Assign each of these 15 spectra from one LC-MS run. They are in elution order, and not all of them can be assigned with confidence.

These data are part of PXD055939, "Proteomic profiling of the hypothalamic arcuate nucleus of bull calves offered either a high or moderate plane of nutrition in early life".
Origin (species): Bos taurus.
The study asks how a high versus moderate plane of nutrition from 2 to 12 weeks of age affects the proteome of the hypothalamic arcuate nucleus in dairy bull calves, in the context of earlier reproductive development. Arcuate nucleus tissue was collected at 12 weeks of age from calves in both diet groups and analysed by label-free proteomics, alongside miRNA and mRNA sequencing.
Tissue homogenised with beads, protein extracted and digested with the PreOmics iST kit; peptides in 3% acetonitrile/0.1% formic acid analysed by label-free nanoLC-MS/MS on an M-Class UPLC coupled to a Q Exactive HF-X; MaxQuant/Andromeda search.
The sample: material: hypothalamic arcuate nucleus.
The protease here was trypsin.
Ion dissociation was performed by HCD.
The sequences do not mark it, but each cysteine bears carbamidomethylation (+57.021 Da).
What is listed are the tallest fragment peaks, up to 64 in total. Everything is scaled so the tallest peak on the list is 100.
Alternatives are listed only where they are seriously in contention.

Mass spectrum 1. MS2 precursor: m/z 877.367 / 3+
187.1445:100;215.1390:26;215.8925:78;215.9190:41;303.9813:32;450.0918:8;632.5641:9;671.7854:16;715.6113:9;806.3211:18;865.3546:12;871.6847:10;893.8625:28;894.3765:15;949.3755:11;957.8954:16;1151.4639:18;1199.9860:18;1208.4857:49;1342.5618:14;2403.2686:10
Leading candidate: TLNGGSDAQDSNQPQHN[Deamidated]GDSNEESK [85%]
Elemental formula: C101H156N34O49 | Theoretical neutral mass: 2629.0760 Da | Explained intensity: 59% | Protein match: PC4 and SFRS1-interacting protein (PSIP1, Q8MJG1) | Organism: Bos taurus
Peaks accounted for: 187.1445: a2 | 215.1390: b2 | 671.7854: y12^2+ | 865.3546: y8 | 871.6847: precursor-NH3^3+ | 893.8625: y16^2+ | 949.3755: y17-NH3^2+ | 957.8954: y17^2+ | 1151.4639: y22^2+ | 1199.9860: y23-NH3^2+ | 1208.4857: y23^2+ | 1342.5618: y12

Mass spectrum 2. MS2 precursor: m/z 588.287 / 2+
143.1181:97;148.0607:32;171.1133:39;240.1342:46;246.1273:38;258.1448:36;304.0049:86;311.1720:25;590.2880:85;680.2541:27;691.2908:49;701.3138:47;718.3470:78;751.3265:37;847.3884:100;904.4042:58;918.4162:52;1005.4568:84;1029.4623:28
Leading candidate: GLSAEQGRQTE [99%]
Elemental formula: C46H78N16O20 | Theoretical neutral mass: 1174.5578 Da | Explained intensity: 64% | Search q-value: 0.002 | Protein match: Chromogranin-A (CHGA, P05059) | Organism: Bos taurus
Peaks accounted for: 143.1181: a2 | 148.0607: y1 | 171.1133: b2 | 240.1342: b3-H2O | 258.1448: b3 | 311.1720: b4-H2O | 590.2880: y5 | 701.3138: y6-NH3 | 718.3470: y6 | 847.3884: y7 | 1005.4568: y9

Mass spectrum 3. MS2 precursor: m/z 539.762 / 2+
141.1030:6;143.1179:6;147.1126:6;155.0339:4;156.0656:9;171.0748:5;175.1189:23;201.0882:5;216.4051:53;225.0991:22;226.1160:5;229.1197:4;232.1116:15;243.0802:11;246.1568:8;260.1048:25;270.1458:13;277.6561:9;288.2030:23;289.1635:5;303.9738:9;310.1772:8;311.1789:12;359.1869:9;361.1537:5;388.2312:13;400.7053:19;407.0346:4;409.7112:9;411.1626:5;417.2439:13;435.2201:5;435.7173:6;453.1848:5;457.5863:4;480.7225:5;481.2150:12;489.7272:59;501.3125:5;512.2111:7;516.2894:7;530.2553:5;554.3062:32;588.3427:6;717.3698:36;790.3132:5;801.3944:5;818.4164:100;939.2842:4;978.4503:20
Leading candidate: VCTYHELR with an M+1 precursor [99%]
Elemental formula: C46H72N14O14S | Theoretical neutral mass: 1076.5073 Da | Explained intensity: 62% | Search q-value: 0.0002 | Protein match: Lutropin subunit beta (LHB, P04651) | Organism: Bos taurus
Peaks accounted for: 175.1189: y1 | 232.1116: a2 | 260.1048: b2 | 277.6561: y4^2+ | 288.2030: y2 | 359.1869: y5^2+ | 361.1537: b3 | 400.7053: y6-H2O^2+ | 409.7112: y6^2+ | 417.2439: y3 | 480.7225: y7-H2O^2+ | 481.2150: y7-NH3^2+ | 489.7272: y7^2+ | 530.2553: precursor-H2O^2+ | 554.3062: y4 | 717.3698: y5 | 790.3132: b6 | 801.3944: y6-NH3 | 818.4164: y6 | 978.4503: y7

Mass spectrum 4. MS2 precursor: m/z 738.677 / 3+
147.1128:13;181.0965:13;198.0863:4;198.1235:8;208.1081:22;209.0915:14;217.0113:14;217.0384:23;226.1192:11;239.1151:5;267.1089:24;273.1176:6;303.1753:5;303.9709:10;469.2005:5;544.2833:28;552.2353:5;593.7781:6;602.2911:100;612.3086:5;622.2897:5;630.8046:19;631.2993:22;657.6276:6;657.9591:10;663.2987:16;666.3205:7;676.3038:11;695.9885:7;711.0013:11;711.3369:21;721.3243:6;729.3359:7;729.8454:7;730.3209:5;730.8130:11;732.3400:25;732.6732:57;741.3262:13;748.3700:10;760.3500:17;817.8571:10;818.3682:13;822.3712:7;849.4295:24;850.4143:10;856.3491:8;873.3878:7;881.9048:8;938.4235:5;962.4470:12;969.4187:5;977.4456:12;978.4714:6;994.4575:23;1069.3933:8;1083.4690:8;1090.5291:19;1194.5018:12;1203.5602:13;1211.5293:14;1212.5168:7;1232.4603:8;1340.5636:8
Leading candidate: QPPQQDARPAEQSLDM[Oxidation]EEK with an M+1 precursor [90%]
Elemental formula: C90H145N27O36S | Theoretical neutral mass: 2212.0066 Da | Explained intensity: 27% | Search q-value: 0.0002 | Protein match: Erythrocyte membrane protein band 4.1 like 1 (EPB41L1, A0A3Q1MGI4) | Organism: Bos taurus
Peaks accounted for: 147.1128: y1 | 198.1235: a2 | 208.1081: b2-H2O | 209.0915: b2-NH3 | 226.1192: b2 | 552.2353: y4 | 676.3038: b6-H2O | 732.3400: precursor-H2O^3+ | 732.6732: precursor-NH3^3+ | 760.3500: y13^2+ | 817.8571: y14^2+ | 873.3878: y15-NH3^2+ | 881.9048: y15^2+ | 969.4187: b17^2+ | 994.4575: y17^2+

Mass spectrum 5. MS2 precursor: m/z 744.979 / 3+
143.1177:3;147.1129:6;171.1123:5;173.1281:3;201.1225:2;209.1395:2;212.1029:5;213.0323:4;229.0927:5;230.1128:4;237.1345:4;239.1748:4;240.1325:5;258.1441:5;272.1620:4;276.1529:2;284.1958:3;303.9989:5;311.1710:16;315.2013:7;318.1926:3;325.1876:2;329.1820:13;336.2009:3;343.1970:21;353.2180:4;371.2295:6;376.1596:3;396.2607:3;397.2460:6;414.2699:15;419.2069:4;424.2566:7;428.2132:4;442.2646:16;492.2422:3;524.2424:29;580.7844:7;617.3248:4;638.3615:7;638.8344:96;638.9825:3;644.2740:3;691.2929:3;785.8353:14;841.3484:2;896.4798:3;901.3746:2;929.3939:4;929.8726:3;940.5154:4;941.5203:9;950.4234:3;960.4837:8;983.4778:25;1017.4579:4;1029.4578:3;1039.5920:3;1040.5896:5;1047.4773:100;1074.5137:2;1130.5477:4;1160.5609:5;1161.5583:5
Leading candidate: NNFSAEPPHQN[Deamidated]GECYPNEK [25%] / NNFSAEPPHQNGECYPN[Deamidated]EK [5%]
Peaks accounted for, taking the likeliest candidate: 147.1129: y1 | 229.0927: b2 | 258.1441: y2-H2O | 276.1529: y2 | 376.1596: b3 | 785.8353: y13^2+ | 841.3484: y14-H2O^2+ | 929.3939: y16^2+

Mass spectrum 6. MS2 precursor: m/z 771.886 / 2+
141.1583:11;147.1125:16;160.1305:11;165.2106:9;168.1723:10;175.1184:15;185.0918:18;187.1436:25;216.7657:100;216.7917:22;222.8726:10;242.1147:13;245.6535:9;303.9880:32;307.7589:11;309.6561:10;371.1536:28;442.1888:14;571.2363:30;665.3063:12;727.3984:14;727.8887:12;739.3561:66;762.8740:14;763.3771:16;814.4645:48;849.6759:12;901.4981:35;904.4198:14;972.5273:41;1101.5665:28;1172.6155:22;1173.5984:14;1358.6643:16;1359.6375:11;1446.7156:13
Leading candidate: PSGEAEASPLSEAAVK [99%]
Elemental formula: C65H107N17O26 | Theoretical neutral mass: 1541.7573 Da | Explained intensity: 43% | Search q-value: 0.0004 | Protein match: Ankyrin 2 (ANK2, A0AAA9T728) | Organism: Bos taurus
Peaks accounted for: 147.1125: y1 | 185.0918: b2 | 242.1147: b3 | 371.1536: b4 | 442.1888: b5 | 571.2363: b6 | 762.8740: precursor-H2O^2+ | 763.3771: precursor-NH3^2+ | 814.4645: y8 | 901.4981: y9 | 972.5273: y10 | 1101.5665: y11 | 1172.6155: y12 | 1358.6643: y14

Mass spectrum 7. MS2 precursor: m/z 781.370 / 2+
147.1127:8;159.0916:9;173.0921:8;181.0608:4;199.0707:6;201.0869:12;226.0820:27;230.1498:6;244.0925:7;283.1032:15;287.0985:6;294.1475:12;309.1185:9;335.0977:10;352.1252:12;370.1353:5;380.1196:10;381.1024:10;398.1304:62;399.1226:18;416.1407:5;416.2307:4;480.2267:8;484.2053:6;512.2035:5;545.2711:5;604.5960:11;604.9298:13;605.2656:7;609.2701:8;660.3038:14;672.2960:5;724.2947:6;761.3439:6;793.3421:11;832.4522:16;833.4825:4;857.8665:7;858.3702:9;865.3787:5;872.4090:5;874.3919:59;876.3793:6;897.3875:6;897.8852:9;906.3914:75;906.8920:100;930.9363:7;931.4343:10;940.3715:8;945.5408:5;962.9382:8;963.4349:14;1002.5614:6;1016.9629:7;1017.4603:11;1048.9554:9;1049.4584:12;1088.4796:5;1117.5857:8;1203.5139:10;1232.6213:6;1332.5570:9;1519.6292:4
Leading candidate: AEEDDGLGNSSNLLK [90%]
Elemental formula: C63H104N18O28 | Theoretical neutral mass: 1560.7267 Da | Explained intensity: 9% | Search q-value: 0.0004 | Protein match: Proenkephalin-A (PENK, P01211) | Organism: Bos taurus
Peaks accounted for: 147.1127: y1 | 173.0921: a2 | 201.0869: b2 | 832.4522: y8 | 945.5408: y9 | 1002.5614: y10 | 1117.5857: y11 | 1232.6213: y12

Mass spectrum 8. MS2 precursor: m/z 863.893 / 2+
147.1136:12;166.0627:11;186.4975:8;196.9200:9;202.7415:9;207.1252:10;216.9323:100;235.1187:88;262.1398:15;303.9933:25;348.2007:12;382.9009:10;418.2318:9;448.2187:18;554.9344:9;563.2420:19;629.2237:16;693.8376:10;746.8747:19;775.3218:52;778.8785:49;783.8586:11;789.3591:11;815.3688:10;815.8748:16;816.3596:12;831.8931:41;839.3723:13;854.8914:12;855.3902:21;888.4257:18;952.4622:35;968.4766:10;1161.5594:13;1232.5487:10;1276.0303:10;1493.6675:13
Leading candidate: PHLM[Oxidation]SQELPDDWDK [99%]
Elemental formula: C75H111N19O26S | Theoretical neutral mass: 1725.7668 Da | Explained intensity: 55% | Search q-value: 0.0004 | Protein match: Protein disulfide-isomerase (P4HB, P05307) | Organism: Bos taurus
Peaks accounted for: 147.1136: y1 | 207.1252: a2 | 235.1187: b2 | 262.1398: y2 | 348.2007: b3 | 448.2187: y3 | 563.2420: y4 | 629.2237: internal-PDDWD | 775.3218: y6 | 815.3688: y13^2+ | 815.8748: y13^2+ iso1 | 831.8931: precursor-CH4SO^2+ | 839.3723: b7 | 854.8914: precursor-H2O^2+ | 855.3902: precursor-NH3^2+ | 888.4257: y7 | 952.4622: b8 | 1232.5487: y10

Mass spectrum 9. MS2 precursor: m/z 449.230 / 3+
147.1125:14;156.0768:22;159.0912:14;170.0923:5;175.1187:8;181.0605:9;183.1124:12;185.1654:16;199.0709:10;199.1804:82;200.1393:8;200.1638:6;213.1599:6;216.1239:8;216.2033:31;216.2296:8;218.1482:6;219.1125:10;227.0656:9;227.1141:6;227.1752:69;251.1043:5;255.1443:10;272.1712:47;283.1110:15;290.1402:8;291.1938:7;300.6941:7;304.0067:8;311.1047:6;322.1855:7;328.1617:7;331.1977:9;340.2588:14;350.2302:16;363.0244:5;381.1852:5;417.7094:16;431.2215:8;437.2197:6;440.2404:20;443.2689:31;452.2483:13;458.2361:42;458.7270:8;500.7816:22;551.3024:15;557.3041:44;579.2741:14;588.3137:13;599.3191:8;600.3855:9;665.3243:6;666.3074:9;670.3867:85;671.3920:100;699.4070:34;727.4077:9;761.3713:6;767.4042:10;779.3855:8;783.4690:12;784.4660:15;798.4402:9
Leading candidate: EDTDWVRLPSK [90%]
Elemental formula: C59H92N16O20 | Theoretical neutral mass: 1344.6674 Da | Explained intensity: 13% | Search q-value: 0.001 | Protein match: Protein canopy homolog 3 (CNPY3, Q0P5N1) | Organism: Bos taurus
Peaks accounted for: 147.1125: y1 | 159.0912: imm(W) | 227.0656: b2-H2O | 300.6941: y5^2+ | 331.1977: y3 | 350.2302: y6^2+ | 443.2689: y7^2+ | 500.7816: y8^2+ | 551.3024: y9^2+ | 600.3855: y5

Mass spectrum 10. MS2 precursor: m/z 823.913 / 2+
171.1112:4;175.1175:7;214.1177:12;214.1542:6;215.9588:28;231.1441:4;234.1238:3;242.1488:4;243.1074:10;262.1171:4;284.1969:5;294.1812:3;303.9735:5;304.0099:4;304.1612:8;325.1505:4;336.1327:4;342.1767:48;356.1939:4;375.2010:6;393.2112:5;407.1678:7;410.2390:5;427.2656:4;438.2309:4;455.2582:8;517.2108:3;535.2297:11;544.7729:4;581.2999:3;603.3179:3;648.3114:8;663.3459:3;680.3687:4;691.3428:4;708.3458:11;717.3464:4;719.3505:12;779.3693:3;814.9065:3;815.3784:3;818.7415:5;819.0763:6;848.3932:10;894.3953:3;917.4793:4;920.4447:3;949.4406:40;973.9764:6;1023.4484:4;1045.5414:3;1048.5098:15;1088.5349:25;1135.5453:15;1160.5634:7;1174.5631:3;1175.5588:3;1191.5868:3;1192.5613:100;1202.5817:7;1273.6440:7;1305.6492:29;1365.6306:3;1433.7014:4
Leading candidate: VNQIGSVTEAIQ[Deamidated]ACR [85%]
Elemental formula: C67H115N21O25S | Theoretical neutral mass: 1645.8094 Da | Explained intensity: 66% | Protein match: phosphopyruvate hydratase (ENO2, A6QR19) | Organism: Bos taurus
Peaks accounted for: 171.1112: internal-IG | 175.1175: y1 | 214.1177: b2 | 214.1542: internal-QI-CO | 242.1488: internal-QI | 243.1074: internal-NQ | 325.1505: b3-NH3 | 342.1767: b3 | 356.1939: internal-NQI | 427.2656: a4 | 438.2309: b4-NH3 | 455.2582: b4 | 535.2297: y4 | 581.2999: b6-H2O | 648.3114: y5 | 680.3687: b7-H2O | 708.3458: y13-H2O^2+ | 717.3464: y13^2+ | 719.3505: y6 | 814.9065: precursor-H2O^2+ | 848.3932: y7 | 949.4406: y8 | 1048.5098: y9 | 1135.5453: y10 | 1174.5631: y11-H2O | 1175.5588: y11-H2O iso1 | 1192.5613: y11 | 1305.6492: y12 | 1433.7014: y13

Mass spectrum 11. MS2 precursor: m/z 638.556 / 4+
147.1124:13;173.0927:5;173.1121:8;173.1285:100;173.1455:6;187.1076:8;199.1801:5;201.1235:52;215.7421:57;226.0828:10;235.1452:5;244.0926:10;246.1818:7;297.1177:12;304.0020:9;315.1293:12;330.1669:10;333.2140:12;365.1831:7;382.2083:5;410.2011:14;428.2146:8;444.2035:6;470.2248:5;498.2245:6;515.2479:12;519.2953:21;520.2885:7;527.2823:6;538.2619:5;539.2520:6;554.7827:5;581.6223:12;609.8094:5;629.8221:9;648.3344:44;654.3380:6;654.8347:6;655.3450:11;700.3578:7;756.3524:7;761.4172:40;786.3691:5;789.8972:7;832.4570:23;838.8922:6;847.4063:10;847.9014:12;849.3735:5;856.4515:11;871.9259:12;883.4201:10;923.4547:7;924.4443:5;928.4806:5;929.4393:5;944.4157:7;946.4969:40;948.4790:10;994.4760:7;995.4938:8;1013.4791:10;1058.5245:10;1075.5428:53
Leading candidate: ENALVQMADGSQAQLAMSHLN[Deamidated]GHK [75%] / ENALVQMADGSQAQ[Deamidated]LAMSHLNGHK [5%]
Protein match: Polypyrimidine tract-binding protein 1 (PTBP1, Q8WN55) | Organism: Bos taurus
Peaks accounted for, taking the likeliest candidate: 147.1124: y1 | 226.0828: b2-H2O | 244.0926: b2 | 297.1177: b3-H2O | 315.1293: b3 | 410.2011: b4-H2O | 428.2146: b4 | 527.2823: b5 | 554.7827: y10^2+ | 609.8094: y11-H2O^2+ | 654.3380: y12^2+ | 654.8347: y12^2+ iso1 | 655.3450: b6 | 786.3691: b7 | 838.8922: y16-H2O^2+ | 847.9014: y16^2+ | 883.4201: y17^2+ | 924.4443: y8

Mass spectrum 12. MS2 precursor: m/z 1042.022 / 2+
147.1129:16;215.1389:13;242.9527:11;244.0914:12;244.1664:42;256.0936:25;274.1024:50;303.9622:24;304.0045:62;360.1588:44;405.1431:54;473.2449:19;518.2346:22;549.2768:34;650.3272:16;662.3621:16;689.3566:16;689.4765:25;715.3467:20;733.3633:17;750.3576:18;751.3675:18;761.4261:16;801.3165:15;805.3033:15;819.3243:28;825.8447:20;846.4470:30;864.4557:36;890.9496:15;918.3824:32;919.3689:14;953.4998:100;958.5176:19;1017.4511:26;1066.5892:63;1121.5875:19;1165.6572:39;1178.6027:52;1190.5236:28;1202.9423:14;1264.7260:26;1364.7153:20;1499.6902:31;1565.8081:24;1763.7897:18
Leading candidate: DSAMIDDAVVIPSHQVTTLA [90%]
Elemental formula: C89H147N23O32S | Theoretical neutral mass: 2082.0303 Da | Explained intensity: 47% | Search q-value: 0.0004 | Protein match: Ankyrin 2 (ANK2, A0AAA9T728) | Organism: Bos taurus
Peaks accounted for: 256.0936: b3-H2O | 274.1024: b3 | 360.1588: internal-MID | 405.1431: b4 | 518.2346: b5 | 549.2768: internal-PSHQV | 650.3272: internal-PSHQVT | 801.3165: b8-H2O | 819.3243: b8 | 918.3824: b9 | 953.4998: y9 | 1017.4511: b10 | 1066.5892: y10 | 1165.6572: y11 | 1264.7260: y12 | 1565.8081: y15

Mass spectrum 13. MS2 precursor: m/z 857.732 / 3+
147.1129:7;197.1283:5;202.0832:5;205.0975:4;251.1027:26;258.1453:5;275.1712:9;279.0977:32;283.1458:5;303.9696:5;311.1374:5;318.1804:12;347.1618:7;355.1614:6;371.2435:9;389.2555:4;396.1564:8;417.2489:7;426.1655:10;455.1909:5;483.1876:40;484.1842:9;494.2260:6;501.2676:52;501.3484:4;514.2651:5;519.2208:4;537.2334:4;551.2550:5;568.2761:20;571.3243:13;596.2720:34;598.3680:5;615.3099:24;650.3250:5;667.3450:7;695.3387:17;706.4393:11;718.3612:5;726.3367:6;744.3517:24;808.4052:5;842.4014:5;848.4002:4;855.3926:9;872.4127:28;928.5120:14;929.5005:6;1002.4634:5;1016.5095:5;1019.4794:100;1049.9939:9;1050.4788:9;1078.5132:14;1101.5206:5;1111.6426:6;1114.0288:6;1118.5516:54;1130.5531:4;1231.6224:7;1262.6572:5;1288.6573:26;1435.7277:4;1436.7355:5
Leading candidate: AN[Deamidated]GTAGPTEDHTDDFLGCLNIPVR [85%]
Elemental formula: C108H167N31O40S | Theoretical neutral mass: 2570.1707 Da | Explained intensity: 8% | Protein match: BAI1 associated protein 3 (BAIAP3, A0AAA9TLY5) | Organism: Bos taurus
Peaks accounted for: 371.2435: y3 | 455.1909: b6-H2O | 598.3680: y5 | 928.5120: y8 | 1049.9939: y18^2+ | 1078.5132: y19^2+ | 1114.0288: y20^2+

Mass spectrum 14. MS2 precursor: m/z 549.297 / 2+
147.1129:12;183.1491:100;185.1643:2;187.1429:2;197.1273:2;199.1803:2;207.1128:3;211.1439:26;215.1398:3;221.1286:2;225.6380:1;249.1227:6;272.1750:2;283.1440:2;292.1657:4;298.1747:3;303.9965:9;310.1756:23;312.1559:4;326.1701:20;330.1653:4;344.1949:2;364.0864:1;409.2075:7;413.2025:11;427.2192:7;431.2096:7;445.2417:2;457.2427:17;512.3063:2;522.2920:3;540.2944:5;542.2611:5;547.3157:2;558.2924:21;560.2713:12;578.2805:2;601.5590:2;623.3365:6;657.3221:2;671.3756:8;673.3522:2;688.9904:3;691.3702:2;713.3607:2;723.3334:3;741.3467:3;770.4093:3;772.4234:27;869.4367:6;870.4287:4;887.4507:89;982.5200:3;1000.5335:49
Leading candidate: PLDTITFYK [99%]
Elemental formula: C53H80N10O15 | Theoretical neutral mass: 1096.5805 Da | Explained intensity: 84% | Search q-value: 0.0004 | Protein match: Endoplasmic reticulum resident protein 29 (ERP29, P81623) | Organism: Bos taurus
Peaks accounted for: 147.1129: y1 | 183.1491: a2 | 187.1429: internal-TI-CO | 197.1273: internal-TI-H2O | 211.1439: b2 | 215.1398: internal-TI | 221.1286: internal-TF-CO | 249.1227: internal-TF | 292.1657: y2-H2O | 298.1747: a3 | 310.1756: y2 | 312.1559: internal-LDT-H2O | 326.1701: b3 | 330.1653: internal-LDT | 409.2075: b4-H2O | 427.2192: b4 | 457.2427: y3 | 522.2920: b5-H2O | 558.2924: y4 | 623.3365: b6-H2O | 671.3756: y5 | 770.4093: b7-H2O | 772.4234: y6 | 869.4367: y7-H2O | 870.4287: y7-NH3 | 887.4507: y7 | 982.5200: y8-H2O | 1000.5335: y8

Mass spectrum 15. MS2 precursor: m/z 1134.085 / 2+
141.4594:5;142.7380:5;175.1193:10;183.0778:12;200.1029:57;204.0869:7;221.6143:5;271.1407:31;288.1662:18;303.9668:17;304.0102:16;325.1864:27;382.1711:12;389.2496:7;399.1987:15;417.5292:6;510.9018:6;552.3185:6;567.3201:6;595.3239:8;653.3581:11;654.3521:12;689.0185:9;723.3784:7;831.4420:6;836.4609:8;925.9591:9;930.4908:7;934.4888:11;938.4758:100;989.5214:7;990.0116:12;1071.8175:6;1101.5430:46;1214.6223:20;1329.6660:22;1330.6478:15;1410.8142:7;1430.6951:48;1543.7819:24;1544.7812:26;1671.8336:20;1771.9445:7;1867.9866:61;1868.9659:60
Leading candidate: AQAQPVQLTDLYPGMTYTLR with an M+1 precursor [99%]
Elemental formula: C101H160N26O31S | Theoretical neutral mass: 2265.1464 Da | Explained intensity: 74% | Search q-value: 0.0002 | Protein match: Neurofascin (NFASC, A0A3Q1MFX0) | Organism: Bos taurus
Peaks accounted for: 175.1193: y1 | 183.0778: b2-NH3 | 200.1029: b2 | 271.1407: b3 | 325.1864: internal-QPV | 382.1711: b4-NH3 | 389.2496: y3 | 399.1987: b4 | 552.3185: y4 | 595.3239: b6 | 653.3581: y5 | 723.3784: b7 | 836.4609: b8 | 925.9591: y16-NH3^2+ | 934.4888: y16^2+ | 938.4758: y8 | 989.5214: y17-H2O^2+ | 990.0116: y17-NH3^2+ | 1101.5430: y9 | 1214.6223: y10 | 1329.6660: y11 | 1430.6951: y12 | 1543.7819: y13 | 1544.7812: y13 iso1 | 1671.8336: y14 | 1867.9866: y16